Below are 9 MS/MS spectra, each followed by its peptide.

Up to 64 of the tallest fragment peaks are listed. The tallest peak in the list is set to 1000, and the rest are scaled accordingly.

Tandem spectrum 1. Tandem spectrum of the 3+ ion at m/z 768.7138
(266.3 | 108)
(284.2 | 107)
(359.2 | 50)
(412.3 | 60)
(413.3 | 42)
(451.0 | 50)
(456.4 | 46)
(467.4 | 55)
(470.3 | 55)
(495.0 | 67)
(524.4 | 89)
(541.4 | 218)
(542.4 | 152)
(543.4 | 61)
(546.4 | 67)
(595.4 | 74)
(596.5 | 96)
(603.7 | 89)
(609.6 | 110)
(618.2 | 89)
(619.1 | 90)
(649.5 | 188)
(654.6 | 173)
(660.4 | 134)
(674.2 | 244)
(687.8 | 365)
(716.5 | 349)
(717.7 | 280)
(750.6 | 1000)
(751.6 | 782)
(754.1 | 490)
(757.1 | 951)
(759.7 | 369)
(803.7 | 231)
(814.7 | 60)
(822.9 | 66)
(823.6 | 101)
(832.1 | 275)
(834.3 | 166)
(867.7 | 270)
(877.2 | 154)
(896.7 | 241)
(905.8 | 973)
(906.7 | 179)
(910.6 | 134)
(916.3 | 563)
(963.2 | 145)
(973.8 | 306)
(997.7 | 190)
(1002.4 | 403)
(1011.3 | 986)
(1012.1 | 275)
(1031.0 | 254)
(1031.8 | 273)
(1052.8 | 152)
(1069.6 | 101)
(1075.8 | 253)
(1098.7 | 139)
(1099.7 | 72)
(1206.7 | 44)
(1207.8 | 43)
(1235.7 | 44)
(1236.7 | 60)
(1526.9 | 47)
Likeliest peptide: NEDK[Label:13C(6)15N(2)]GFVTGLHTSHLNFDEK[Label:13C(6)15N(2)]
Reliability: 0.99
Intensity explained: 43%; Bond coverage: 14 of 19; Taxon: Staphylococcus aureus
Matched peaks:
(266.3 | 108) y2-H2O
(284.2 | 107) y2
(359.2 | 50) b3
(412.3 | 60) ?
(413.3 | 42) ?
(451.0 | 50) ?
(456.4 | 46) ?
(467.4 | 55) ?
(470.3 | 55) ?
(495.0 | 67) b4
(524.4 | 89) ?
(541.4 | 218) ?
(542.4 | 152) ?
(543.4 | 61) ?
(546.4 | 67) y4
(595.4 | 74) ?
(596.5 | 96) ?
(603.7 | 89) b11 2+
(609.6 | 110) ?
(618.2 | 89) y10 2+
(619.1 | 90) ?
(649.5 | 188) y17 3+
(654.6 | 173) b12 2+
(660.4 | 134) y5
(674.2 | 244) ?
(687.8 | 365) y18 3+
(716.5 | 349) ?
(717.7 | 280) ?
(750.6 | 1000) ?
(751.6 | 782) ?
(754.1 | 490) y13 2+
(757.1 | 951) ?
(759.7 | 369) ?
(803.7 | 231) y14 2+
(814.7 | 60) ?
(822.9 | 66) b15 2+
(823.6 | 101) ?
(832.1 | 275) ?
(834.3 | 166) ?
(867.7 | 270) ?
(877.2 | 154) y15 2+
(896.7 | 241) y16-H2O 2+
(905.8 | 973) y16 2+
(906.7 | 179) ?
(910.6 | 134) y7
(916.3 | 563) ?
(963.2 | 145) ?
(973.8 | 306) y17 2+
(997.7 | 190) y8
(1002.4 | 403) ?
(1011.3 | 986) b18 2+
(1012.1 | 275) ?
(1031.0 | 254) y18 2+
(1031.8 | 273) ?
(1052.8 | 152) ?
(1069.6 | 101) b10
(1075.8 | 253) b19 2+
(1098.7 | 139) y9
(1099.7 | 72) y9 iso1
(1206.7 | 44) b11
(1207.8 | 43) ?
(1235.7 | 44) y10
(1236.7 | 60) ?
(1526.9 | 47) ?

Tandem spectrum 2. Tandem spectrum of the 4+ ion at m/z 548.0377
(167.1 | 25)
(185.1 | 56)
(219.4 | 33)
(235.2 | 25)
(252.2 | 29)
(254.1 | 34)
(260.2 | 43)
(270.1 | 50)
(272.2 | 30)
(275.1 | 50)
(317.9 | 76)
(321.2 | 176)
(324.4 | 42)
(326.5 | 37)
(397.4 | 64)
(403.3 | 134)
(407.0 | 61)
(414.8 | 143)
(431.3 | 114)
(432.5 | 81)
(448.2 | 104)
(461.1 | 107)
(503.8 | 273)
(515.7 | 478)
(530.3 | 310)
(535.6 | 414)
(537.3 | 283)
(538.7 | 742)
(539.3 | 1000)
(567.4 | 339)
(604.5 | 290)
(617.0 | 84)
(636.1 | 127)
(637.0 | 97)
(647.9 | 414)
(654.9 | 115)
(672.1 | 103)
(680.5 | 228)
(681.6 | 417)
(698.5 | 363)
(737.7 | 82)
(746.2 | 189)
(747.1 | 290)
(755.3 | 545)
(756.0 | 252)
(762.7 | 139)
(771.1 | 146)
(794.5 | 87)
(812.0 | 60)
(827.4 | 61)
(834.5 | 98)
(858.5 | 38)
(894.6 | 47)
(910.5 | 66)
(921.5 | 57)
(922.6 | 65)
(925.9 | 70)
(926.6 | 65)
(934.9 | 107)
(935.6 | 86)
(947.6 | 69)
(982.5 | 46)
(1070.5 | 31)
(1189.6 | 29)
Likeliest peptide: ER[Label:13C(6)15N(4)]GITINTSHIEYQTDK[Label:13C(6)15N(2)]R[Label:13C(6)15N(4)]
Reliability: 0.99
Intensity explained: 50%; Bond coverage: 13 of 17; Taxon: Staphylococcus aureus
Matched peaks:
(167.1 | 25) y1-H2O
(185.1 | 56) y1
(219.4 | 33) ?
(235.2 | 25) ?
(252.2 | 29) ?
(254.1 | 34) ?
(260.2 | 43) ?
(270.1 | 50) ?
(272.2 | 30) ?
(275.1 | 50) ?
(317.9 | 76) ?
(321.2 | 176) y2
(324.4 | 42) ?
(326.5 | 37) ?
(397.4 | 64) ?
(403.3 | 134) y9 3+
(407.0 | 61) ?
(414.8 | 143) y6 2+
(431.3 | 114) ?
(432.5 | 81) ?
(448.2 | 104) b4-H2O or b8 2+
(461.1 | 107) ?
(503.8 | 273) ?
(515.7 | 478) ?
(530.3 | 310) ?
(535.6 | 414) ?
(537.3 | 283) y4
(538.7 | 742) ?
(539.3 | 1000) a5
(567.4 | 339) b5
(604.5 | 290) y9 2+
(617.0 | 84) b11 2+
(636.1 | 127) ?
(637.0 | 97) ?
(647.9 | 414) y10 2+
(654.9 | 115) ?
(672.1 | 103) ?
(680.5 | 228) b6
(681.6 | 417) b12 2+
(698.5 | 363) y11 2+
(737.7 | 82) ?
(746.2 | 189) ?
(747.1 | 290) ?
(755.3 | 545) y12 2+
(756.0 | 252) ?
(762.7 | 139) b13 2+
(771.1 | 146) ?
(794.5 | 87) b7
(812.0 | 60) y13 2+
(827.4 | 61) ?
(834.5 | 98) ?
(858.5 | 38) ?
(894.6 | 47) ?
(910.5 | 66) ?
(921.5 | 57) ?
(922.6 | 65) ?
(925.9 | 70) ?
(926.6 | 65) ?
(934.9 | 107) b16 2+
(935.6 | 86) ?
(947.6 | 69) y16 2+
(982.5 | 46) b9
(1070.5 | 31) y8
(1189.6 | 29) y9-H2O

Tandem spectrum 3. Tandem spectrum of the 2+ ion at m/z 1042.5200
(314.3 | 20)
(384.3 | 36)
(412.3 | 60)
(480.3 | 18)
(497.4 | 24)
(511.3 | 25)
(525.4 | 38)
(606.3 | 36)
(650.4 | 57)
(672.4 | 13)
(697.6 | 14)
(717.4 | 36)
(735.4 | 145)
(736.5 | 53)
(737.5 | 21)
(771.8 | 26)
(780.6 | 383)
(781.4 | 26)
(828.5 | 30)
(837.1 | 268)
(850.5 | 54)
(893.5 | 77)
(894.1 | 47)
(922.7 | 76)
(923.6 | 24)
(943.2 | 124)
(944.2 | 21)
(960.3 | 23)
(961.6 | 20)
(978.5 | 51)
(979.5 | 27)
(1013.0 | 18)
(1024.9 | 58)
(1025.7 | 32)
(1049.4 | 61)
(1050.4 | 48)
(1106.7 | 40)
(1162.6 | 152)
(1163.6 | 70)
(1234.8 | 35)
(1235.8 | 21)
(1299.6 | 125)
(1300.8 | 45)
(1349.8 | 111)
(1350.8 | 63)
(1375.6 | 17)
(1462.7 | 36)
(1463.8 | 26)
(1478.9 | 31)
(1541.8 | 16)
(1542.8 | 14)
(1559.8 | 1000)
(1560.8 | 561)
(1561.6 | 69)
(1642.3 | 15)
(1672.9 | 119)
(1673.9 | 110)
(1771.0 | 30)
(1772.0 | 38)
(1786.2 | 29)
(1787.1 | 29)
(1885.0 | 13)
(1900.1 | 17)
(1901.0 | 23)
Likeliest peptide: AQVILPYHLAQDEYEER[Label:13C(6)15N(4)]
Reliability: 0.99
Intensity explained: 89%; Bond coverage: 14 of 16; Taxon: Staphylococcus aureus
Matched peaks:
(314.3 | 20) y2
(384.3 | 36) a4
(412.3 | 60) b4
(480.3 | 18) ?
(497.4 | 24) a5
(511.3 | 25) ?
(525.4 | 38) b5
(606.3 | 36) y4
(650.4 | 57) y10 2+
(672.4 | 13) ?
(697.6 | 14) ?
(717.4 | 36) y5-H2O
(735.4 | 145) y5
(736.5 | 53) y5 iso1
(737.5 | 21) ?
(771.8 | 26) ?
(780.6 | 383) y12 2+
(781.4 | 26) ?
(828.5 | 30) ?
(837.1 | 268) y13 2+
(850.5 | 54) y6
(893.5 | 77) y14 2+
(894.1 | 47) ?
(922.7 | 76) b8
(923.6 | 24) b8 iso1
(943.2 | 124) y15 2+
(944.2 | 21) ?
(960.3 | 23) y7-H2O
(961.6 | 20) ?
(978.5 | 51) y7
(979.5 | 27) y7 iso1
(1013.0 | 18) ?
(1024.9 | 58) ?
(1025.7 | 32) ?
(1049.4 | 61) y8
(1050.4 | 48) y8 iso1
(1106.7 | 40) b10
(1162.6 | 152) y9
(1163.6 | 70) y9 iso1
(1234.8 | 35) b11
(1235.8 | 21) b11 iso1
(1299.6 | 125) y10
(1300.8 | 45) y10 iso1
(1349.8 | 111) b12
(1350.8 | 63) b12 iso1
(1375.6 | 17) ?
(1462.7 | 36) y11
(1463.8 | 26) y11 iso1
(1478.9 | 31) b13
(1541.8 | 16) y12-H2O
(1542.8 | 14) ?
(1559.8 | 1000) y12
(1560.8 | 561) y12 iso1
(1561.6 | 69) ?
(1642.3 | 15) ?
(1672.9 | 119) y13
(1673.9 | 110) y13 iso1
(1771.0 | 30) b15
(1772.0 | 38) b15 iso1
(1786.2 | 29) ?
(1787.1 | 29) ?
(1885.0 | 13) y15
(1900.1 | 17) b16
(1901.0 | 23) b16 iso1

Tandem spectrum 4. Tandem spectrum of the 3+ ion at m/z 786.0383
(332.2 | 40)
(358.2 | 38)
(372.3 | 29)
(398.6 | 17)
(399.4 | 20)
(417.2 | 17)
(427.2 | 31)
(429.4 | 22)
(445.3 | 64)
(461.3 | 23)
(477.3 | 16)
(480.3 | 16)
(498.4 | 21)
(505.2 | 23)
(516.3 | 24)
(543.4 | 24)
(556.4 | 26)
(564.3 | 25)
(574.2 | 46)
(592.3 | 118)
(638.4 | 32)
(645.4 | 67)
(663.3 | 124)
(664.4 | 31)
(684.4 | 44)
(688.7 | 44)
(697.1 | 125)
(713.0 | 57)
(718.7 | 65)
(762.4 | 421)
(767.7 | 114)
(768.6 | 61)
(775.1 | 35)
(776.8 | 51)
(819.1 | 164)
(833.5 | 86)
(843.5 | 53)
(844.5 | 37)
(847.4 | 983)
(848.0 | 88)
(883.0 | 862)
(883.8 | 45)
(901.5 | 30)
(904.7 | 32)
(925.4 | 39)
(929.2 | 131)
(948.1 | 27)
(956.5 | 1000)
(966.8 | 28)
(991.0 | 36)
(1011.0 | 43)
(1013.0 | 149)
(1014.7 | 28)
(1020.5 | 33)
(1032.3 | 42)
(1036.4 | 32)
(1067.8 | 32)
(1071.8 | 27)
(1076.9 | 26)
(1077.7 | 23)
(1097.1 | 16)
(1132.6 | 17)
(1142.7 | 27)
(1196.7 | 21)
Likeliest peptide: SDELFAGLPAEQTVWMSHSDK[Label:13C(6)15N(2)]
Reliability: 0.90
Intensity explained: 68%; Bond coverage: 6 of 20; Taxon: Staphylococcus aureus
Matched peaks:
(332.2 | 40) b3
(358.2 | 38) ?
(372.3 | 29) ?
(398.6 | 17) ?
(399.4 | 20) ?
(417.2 | 17) ?
(427.2 | 31) b4-H2O
(429.4 | 22) ?
(445.3 | 64) b4
(461.3 | 23) ?
(477.3 | 16) ?
(480.3 | 16) ?
(498.4 | 21) ?
(505.2 | 23) ?
(516.3 | 24) ?
(543.4 | 24) ?
(556.4 | 26) ?
(564.3 | 25) ?
(574.2 | 46) ?
(592.3 | 118) b5
(638.4 | 32) ?
(645.4 | 67) b6-H2O
(663.3 | 124) b6
(664.4 | 31) b6 iso1
(684.4 | 44) ?
(688.7 | 44) ?
(697.1 | 125) ?
(713.0 | 57) ?
(718.7 | 65) ?
(762.4 | 421) y13 2+
(767.7 | 114) ?
(768.6 | 61) ?
(775.1 | 35) ?
(776.8 | 51) ?
(819.1 | 164) y14 2+
(833.5 | 86) b8
(843.5 | 53) ?
(844.5 | 37) ?
(847.4 | 983) y15 2+
(848.0 | 88) ?
(883.0 | 862) y16 2+
(883.8 | 45) ?
(901.5 | 30) ?
(904.7 | 32) ?
(925.4 | 39) ?
(929.2 | 131) ?
(948.1 | 27) ?
(956.5 | 1000) y17 2+
(966.8 | 28) ?
(991.0 | 36) ?
(1011.0 | 43) ?
(1013.0 | 149) y18 2+
(1014.7 | 28) ?
(1020.5 | 33) ?
(1032.3 | 42) ?
(1036.4 | 32) ?
(1067.8 | 32) ?
(1071.8 | 27) ?
(1076.9 | 26) ?
(1077.7 | 23) ?
(1097.1 | 16) ?
(1132.6 | 17) ?
(1142.7 | 27) ?
(1196.7 | 21) ?

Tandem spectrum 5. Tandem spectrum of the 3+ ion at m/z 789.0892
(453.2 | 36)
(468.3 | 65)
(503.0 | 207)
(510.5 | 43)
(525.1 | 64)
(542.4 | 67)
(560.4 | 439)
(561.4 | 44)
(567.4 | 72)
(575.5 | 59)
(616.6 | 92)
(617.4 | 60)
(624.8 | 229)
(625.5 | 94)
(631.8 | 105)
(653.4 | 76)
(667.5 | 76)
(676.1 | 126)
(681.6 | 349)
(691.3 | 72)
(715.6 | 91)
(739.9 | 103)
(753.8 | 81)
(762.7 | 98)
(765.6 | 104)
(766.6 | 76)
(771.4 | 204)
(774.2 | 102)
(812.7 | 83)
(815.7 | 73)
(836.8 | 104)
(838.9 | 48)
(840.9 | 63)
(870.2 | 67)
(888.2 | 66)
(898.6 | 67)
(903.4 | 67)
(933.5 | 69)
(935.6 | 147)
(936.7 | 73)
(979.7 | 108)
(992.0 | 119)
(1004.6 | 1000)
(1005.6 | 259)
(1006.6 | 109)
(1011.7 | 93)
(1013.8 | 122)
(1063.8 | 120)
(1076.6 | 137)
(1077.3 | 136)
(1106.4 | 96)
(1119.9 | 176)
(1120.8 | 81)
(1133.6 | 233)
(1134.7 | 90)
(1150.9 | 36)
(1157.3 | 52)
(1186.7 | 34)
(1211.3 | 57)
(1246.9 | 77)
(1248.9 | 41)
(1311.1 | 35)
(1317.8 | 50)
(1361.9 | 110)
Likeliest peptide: ITHGEINAVIALEPFTVEFEK[Label:13C(6)15N(2)]
Reliability: 0.90
Intensity explained: 50%; Bond coverage: 8 of 20; Taxon: Staphylococcus aureus
Matched peaks:
(453.2 | 36) ?
(468.3 | 65) ?
(503.0 | 207) y8 2+
(510.5 | 43) ?
(525.1 | 64) b10 2+
(542.4 | 67) y4-H2O
(560.4 | 439) y4
(561.4 | 44) y4 iso1
(567.4 | 72) ?
(575.5 | 59) ?
(616.6 | 92) ?
(617.4 | 60) ?
(624.8 | 229) ?
(625.5 | 94) ?
(631.8 | 105) ?
(653.4 | 76) ?
(667.5 | 76) ?
(676.1 | 126) ?
(681.6 | 349) b13 2+
(691.3 | 72) ?
(715.6 | 91) ?
(739.9 | 103) ?
(753.8 | 81) ?
(762.7 | 98) ?
(765.6 | 104) b7 or y13 2+
(766.6 | 76) ?
(771.4 | 204) ?
(774.2 | 102) ?
(812.7 | 83) ?
(815.7 | 73) ?
(836.8 | 104) b8
(838.9 | 48) ?
(840.9 | 63) ?
(870.2 | 67) ?
(888.2 | 66) ?
(898.6 | 67) ?
(903.4 | 67) ?
(933.5 | 69) ?
(935.6 | 147) b9
(936.7 | 73) b9 iso1
(979.7 | 108) ?
(992.0 | 119) ?
(1004.6 | 1000) y8
(1005.6 | 259) y8 iso1
(1006.6 | 109) ?
(1011.7 | 93) ?
(1013.8 | 122) ?
(1063.8 | 120) ?
(1076.6 | 137) ?
(1077.3 | 136) ?
(1106.4 | 96) b20 2+
(1119.9 | 176) b11
(1120.8 | 81) b11 iso1
(1133.6 | 233) y9
(1134.7 | 90) y9 iso1
(1150.9 | 36) ?
(1157.3 | 52) ?
(1186.7 | 34) ?
(1211.3 | 57) ?
(1246.9 | 77) y10
(1248.9 | 41) ?
(1311.1 | 35) ?
(1317.8 | 50) y11
(1361.9 | 110) b13

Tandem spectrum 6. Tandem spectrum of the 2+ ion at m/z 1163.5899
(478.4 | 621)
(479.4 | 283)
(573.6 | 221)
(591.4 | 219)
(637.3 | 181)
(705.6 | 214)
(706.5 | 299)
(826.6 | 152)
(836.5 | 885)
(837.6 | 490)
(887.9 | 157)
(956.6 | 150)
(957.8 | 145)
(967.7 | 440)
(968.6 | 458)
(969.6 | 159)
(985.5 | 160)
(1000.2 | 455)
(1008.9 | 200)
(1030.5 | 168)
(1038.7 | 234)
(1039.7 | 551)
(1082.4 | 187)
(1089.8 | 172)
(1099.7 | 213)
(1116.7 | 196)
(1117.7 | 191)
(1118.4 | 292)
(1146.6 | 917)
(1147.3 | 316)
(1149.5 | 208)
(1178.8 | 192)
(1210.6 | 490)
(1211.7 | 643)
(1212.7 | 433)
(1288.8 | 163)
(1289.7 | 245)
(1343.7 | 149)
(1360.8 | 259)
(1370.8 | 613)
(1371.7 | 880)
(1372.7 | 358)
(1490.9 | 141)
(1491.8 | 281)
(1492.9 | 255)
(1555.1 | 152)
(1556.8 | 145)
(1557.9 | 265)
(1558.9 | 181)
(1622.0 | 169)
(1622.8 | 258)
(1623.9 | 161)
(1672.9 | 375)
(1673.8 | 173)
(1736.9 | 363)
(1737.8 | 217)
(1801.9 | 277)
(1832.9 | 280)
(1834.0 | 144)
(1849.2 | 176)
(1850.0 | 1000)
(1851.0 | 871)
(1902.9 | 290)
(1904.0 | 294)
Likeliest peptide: VLVITEDWC[Carbamidomethyl]GDAMMNLPILK[Label:13C(6)15N(2)]
Reliability: 0.90
Intensity explained: 27%; Bond coverage: 9 of 19
Matched peaks:
(478.4 | 621) y4
(479.4 | 283) ?
(573.6 | 221) y5-H2O
(591.4 | 219) y5
(637.3 | 181) b6-H2O
(705.6 | 214) y6
(706.5 | 299) ?
(826.6 | 152) ?
(836.5 | 885) y7
(837.6 | 490) y7 iso1
(887.9 | 157) ?
(956.6 | 150) b8
(957.8 | 145) ?
(967.7 | 440) y8
(968.6 | 458) ?
(969.6 | 159) ?
(985.5 | 160) ?
(1000.2 | 455) ?
(1008.9 | 200) ?
(1030.5 | 168) ?
(1038.7 | 234) y9
(1039.7 | 551) ?
(1082.4 | 187) ?
(1089.8 | 172) ?
(1099.7 | 213) ?
(1116.7 | 196) b9
(1117.7 | 191) ?
(1118.4 | 292) ?
(1146.6 | 917) ?
(1147.3 | 316) ?
(1149.5 | 208) ?
(1178.8 | 192) ?
(1210.6 | 490) y11
(1211.7 | 643) ?
(1212.7 | 433) ?
(1288.8 | 163) b11
(1289.7 | 245) ?
(1343.7 | 149) ?
(1360.8 | 259) ?
(1370.8 | 613) y12
(1371.7 | 880) ?
(1372.7 | 358) ?
(1490.9 | 141) b13
(1491.8 | 281) ?
(1492.9 | 255) ?
(1555.1 | 152) ?
(1556.8 | 145) y13
(1557.9 | 265) ?
(1558.9 | 181) ?
(1622.0 | 169) b14
(1622.8 | 258) ?
(1623.9 | 161) ?
(1672.9 | 375) ?
(1673.8 | 173) ?
(1736.9 | 363) ?
(1737.8 | 217) ?
(1801.9 | 277) ?
(1832.9 | 280) ?
(1834.0 | 144) ?
(1849.2 | 176) ?
(1850.0 | 1000) ?
(1851.0 | 871) ?
(1902.9 | 290) ?
(1904.0 | 294) ?

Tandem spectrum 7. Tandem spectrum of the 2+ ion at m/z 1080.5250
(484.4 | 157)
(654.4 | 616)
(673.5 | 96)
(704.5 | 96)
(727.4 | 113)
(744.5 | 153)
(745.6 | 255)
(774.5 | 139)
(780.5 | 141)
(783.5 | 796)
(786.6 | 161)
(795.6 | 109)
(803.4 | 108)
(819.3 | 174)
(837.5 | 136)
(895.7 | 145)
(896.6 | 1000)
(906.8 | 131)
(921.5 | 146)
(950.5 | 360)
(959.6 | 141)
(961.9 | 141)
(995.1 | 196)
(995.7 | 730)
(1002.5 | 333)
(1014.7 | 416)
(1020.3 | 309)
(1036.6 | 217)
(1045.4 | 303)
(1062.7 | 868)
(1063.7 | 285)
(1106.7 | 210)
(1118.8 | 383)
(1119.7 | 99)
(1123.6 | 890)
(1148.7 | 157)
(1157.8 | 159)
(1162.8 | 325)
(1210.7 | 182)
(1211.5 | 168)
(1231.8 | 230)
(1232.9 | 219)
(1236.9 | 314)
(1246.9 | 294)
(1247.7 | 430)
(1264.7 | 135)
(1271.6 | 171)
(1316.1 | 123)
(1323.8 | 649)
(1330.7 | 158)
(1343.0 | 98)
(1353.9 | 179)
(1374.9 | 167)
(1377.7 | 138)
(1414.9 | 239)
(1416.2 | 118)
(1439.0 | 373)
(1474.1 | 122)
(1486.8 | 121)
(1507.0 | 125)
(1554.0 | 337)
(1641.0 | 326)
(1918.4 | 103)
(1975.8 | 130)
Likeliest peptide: QNNYSDDSIQVLEGLEAVR[Label:13C(6)15N(4)]
Reliability: 0.99
Intensity explained: 46%; Bond coverage: 13 of 18
Matched peaks:
(484.4 | 157) y4
(654.4 | 616) y6
(673.5 | 96) ?
(704.5 | 96) b6-H2O
(727.4 | 113) ?
(744.5 | 153) ?
(745.6 | 255) ?
(774.5 | 139) ?
(780.5 | 141) ?
(783.5 | 796) y7
(786.6 | 161) ?
(795.6 | 109) ?
(803.4 | 108) ?
(819.3 | 174) b7-H2O
(837.5 | 136) b7
(895.7 | 145) ?
(896.6 | 1000) y8
(906.8 | 131) ?
(921.5 | 146) ?
(950.5 | 360) ?
(959.6 | 141) y17 2+
(961.9 | 141) ?
(995.1 | 196) ?
(995.7 | 730) y9
(1002.5 | 333) ?
(1014.7 | 416) ?
(1020.3 | 309) ?
(1036.6 | 217) ?
(1045.4 | 303) ?
(1062.7 | 868) ?
(1063.7 | 285) ?
(1106.7 | 210) y10-NH3
(1118.8 | 383) ?
(1119.7 | 99) ?
(1123.6 | 890) y10
(1148.7 | 157) ?
(1157.8 | 159) ?
(1162.8 | 325) ?
(1210.7 | 182) ?
(1211.5 | 168) ?
(1231.8 | 230) ?
(1232.9 | 219) ?
(1236.9 | 314) y11
(1246.9 | 294) ?
(1247.7 | 430) b11-NH3
(1264.7 | 135) b11
(1271.6 | 171) ?
(1316.1 | 123) ?
(1323.8 | 649) y12
(1330.7 | 158) ?
(1343.0 | 98) ?
(1353.9 | 179) ?
(1374.9 | 167) ?
(1377.7 | 138) b12
(1414.9 | 239) ?
(1416.2 | 118) ?
(1439.0 | 373) y13
(1474.1 | 122) ?
(1486.8 | 121) ?
(1507.0 | 125) ?
(1554.0 | 337) y14
(1641.0 | 326) y15
(1918.4 | 103) ?
(1975.8 | 130) b18

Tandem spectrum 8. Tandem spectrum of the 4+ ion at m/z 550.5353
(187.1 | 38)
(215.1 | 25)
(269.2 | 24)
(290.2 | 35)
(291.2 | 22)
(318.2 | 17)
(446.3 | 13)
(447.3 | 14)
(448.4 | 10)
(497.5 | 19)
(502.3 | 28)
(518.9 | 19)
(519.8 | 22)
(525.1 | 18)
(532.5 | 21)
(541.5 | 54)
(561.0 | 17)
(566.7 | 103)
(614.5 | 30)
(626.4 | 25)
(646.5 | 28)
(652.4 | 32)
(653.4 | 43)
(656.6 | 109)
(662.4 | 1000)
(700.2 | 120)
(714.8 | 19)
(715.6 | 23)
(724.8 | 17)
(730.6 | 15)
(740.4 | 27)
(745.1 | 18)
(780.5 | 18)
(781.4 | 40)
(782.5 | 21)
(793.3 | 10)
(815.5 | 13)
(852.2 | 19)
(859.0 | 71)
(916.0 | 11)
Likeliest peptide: TLGDDIK[Label:13C(6)15N(2)]EK[Label:13C(6)15N(2)]DSQLNEIDNK[Label:13C(6)15N(2)]
Reliability: 0.99
Intensity explained: 68%; Bond coverage: 6 of 18; Taxon: Staphylococcus aureus
Matched peaks:
(187.1 | 38) a2
(215.1 | 25) b2
(269.2 | 24) y2
(290.2 | 35) ?
(291.2 | 22) ?
(318.2 | 17) ?
(446.3 | 13) ?
(447.3 | 14) ?
(448.4 | 10) ?
(497.5 | 19) ?
(502.3 | 28) b5
(518.9 | 19) ?
(519.8 | 22) ?
(525.1 | 18) ?
(532.5 | 21) ?
(541.5 | 54) ?
(561.0 | 17) ?
(566.7 | 103) y14 3+ or b10 2+
(614.5 | 30) ?
(626.4 | 25) y5
(646.5 | 28) ?
(652.4 | 32) ?
(653.4 | 43) ?
(656.6 | 109) y17-H2O 3+
(662.4 | 1000) y17 3+
(700.2 | 120) y18 3+
(714.8 | 19) ?
(715.6 | 23) ?
(724.8 | 17) ?
(730.6 | 15) ?
(740.4 | 27) y6
(745.1 | 18) ?
(780.5 | 18) ?
(781.4 | 40) ?
(782.5 | 21) ?
(793.3 | 10) ?
(815.5 | 13) ?
(852.2 | 19) ?
(859.0 | 71) ?
(916.0 | 11) ?

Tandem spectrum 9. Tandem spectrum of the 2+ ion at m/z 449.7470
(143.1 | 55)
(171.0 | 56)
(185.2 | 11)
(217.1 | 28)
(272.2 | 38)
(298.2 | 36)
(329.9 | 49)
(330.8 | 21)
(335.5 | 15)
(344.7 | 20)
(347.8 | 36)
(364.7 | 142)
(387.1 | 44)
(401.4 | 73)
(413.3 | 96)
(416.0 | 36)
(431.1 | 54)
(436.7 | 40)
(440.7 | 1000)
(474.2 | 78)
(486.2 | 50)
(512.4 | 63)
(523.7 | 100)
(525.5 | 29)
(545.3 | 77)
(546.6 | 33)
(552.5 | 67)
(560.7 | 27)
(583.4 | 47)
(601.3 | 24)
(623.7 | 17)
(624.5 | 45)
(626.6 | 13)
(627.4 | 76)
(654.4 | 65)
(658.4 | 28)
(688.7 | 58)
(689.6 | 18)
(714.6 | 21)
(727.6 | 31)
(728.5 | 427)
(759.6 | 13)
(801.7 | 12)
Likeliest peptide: GITDVDLR[Label:13C(6)15N(4)]
Reliability: 0.99
Intensity explained: 65%; Bond coverage: 6 of 7; Taxon: Staphylococcus aureus
Matched peaks:
(143.1 | 55) a2
(171.0 | 56) b2
(185.2 | 11) y1
(217.1 | 28) ?
(272.2 | 38) b3
(298.2 | 36) y2
(329.9 | 49) ?
(330.8 | 21) ?
(335.5 | 15) ?
(344.7 | 20) ?
(347.8 | 36) ?
(364.7 | 142) y6 2+
(387.1 | 44) b4
(401.4 | 73) ?
(413.3 | 96) y3
(416.0 | 36) ?
(431.1 | 54) ?
(436.7 | 40) ?
(440.7 | 1000) parent-H2O 2+
(474.2 | 78) ?
(486.2 | 50) b5
(512.4 | 63) y4
(523.7 | 100) ?
(525.5 | 29) ?
(545.3 | 77) ?
(546.6 | 33) ?
(552.5 | 67) ?
(560.7 | 27) ?
(583.4 | 47) ?
(601.3 | 24) b6
(623.7 | 17) ?
(624.5 | 45) ?
(626.6 | 13) ?
(627.4 | 76) y5
(654.4 | 65) ?
(658.4 | 28) ?
(688.7 | 58) ?
(689.6 | 18) ?
(714.6 | 21) b7
(727.6 | 31) ?
(728.5 | 427) y6
(759.6 | 13) ?
(801.7 | 12) ?

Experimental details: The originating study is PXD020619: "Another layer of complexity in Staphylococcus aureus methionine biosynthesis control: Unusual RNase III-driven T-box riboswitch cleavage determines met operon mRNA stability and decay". The analysed material came from Staphylococcus aureus subsp. aureus str. Newman. The enzyme used for digestion was trypsin. Fragment m/z values are accurate only to about 0.5.